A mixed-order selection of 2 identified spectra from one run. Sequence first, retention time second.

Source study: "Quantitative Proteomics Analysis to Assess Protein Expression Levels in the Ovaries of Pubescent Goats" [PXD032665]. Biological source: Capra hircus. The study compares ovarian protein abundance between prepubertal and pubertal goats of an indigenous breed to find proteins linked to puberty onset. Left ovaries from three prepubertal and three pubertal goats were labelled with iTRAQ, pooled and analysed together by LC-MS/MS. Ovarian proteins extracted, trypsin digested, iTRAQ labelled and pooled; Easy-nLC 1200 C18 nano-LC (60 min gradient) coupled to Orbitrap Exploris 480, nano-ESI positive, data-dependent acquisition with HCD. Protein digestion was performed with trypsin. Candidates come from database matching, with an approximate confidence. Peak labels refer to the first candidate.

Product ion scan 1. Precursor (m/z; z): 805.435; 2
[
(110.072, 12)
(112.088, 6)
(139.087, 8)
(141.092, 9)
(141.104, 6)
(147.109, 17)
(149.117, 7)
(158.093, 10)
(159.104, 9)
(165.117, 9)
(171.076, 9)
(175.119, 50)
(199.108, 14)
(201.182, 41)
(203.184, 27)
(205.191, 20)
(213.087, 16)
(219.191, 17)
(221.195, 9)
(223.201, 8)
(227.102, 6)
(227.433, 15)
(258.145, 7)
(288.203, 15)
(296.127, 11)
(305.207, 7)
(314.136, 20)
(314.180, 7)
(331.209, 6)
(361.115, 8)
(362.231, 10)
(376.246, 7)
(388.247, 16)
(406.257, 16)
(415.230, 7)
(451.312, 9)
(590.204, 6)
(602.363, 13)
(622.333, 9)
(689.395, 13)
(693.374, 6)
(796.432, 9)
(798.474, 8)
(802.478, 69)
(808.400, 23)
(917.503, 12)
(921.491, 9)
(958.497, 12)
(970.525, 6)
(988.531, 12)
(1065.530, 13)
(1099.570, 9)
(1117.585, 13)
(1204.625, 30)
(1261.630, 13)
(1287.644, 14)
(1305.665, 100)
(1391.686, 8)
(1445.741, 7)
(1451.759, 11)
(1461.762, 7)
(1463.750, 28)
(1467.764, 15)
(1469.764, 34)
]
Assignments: immonium R-NH3 at 112.088 | y1-NH3 at 158.093 | y1 at 175.119 | int(LSG) at 258.145 | y3-NH3 at 314.180 | y3 at 331.209 | b1 at 406.257 | y4-NH3 at 415.230 | y6 at 602.363 | b3 at 622.333 | y7 at 689.395 | b4 at 693.374 | p-H2O 2+ at 796.432 | y8 at 802.478 | b5 at 808.400 | y9 at 917.503 | b6 at 921.491 | y10-H2O at 970.525 | y10 at 988.531 | b8 at 1065.530 | y11-H2O at 1099.570 | y11 at 1117.585 | y12 at 1204.625
Best match: [iTRAQ8plex]-TSEADLSGITGVR
ID confidence: 99%
RT: 38.4 min

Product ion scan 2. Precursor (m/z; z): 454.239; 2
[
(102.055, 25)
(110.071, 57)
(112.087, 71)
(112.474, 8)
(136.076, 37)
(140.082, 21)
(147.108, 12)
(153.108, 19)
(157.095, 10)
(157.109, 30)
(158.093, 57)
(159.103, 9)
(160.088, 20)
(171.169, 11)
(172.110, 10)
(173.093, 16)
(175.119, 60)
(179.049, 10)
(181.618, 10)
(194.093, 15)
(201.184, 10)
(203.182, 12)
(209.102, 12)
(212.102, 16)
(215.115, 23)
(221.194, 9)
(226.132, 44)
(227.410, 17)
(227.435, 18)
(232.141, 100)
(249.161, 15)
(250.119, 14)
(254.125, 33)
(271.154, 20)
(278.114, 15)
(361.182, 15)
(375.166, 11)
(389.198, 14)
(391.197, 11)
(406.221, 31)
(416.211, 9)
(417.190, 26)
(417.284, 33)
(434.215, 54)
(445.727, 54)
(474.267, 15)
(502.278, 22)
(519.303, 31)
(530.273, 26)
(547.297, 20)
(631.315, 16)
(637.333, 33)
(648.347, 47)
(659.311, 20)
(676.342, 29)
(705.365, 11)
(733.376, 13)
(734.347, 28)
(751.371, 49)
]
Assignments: immonium E at 102.055 | immonium R-NH3 at 112.087 | immonium Y at 136.076 | y1-H2O at 157.109 | y1-NH3 at 158.093 | y1 at 175.119 | y2-NH3 at 215.115 | y2 at 232.141 | int(NY-CO) at 250.119 | b2-NH3 at 254.125 | b2 at 271.154 | int(NY) at 278.114 | y3 at 361.182 | int(NYL) at 391.197 | a3 at 406.221 | b3-H2O at 416.211 | b3-NH3 at 417.190 | b3 at 434.215 | p-NH3 2+ at 445.727 | y4 at 474.267 | a4 at 519.303 | b4-NH3 at 530.273 | b4 at 547.297 | y5 at 637.333 | a5 at 648.347 | b5-NH3 at 659.311 | b5 at 676.342 | a6 at 705.365 | b6 at 733.376 | y6-NH3 at 734.347 | y6 at 751.371
Best match: RNYLEGR
ID confidence: 99%
RT: 18.9 min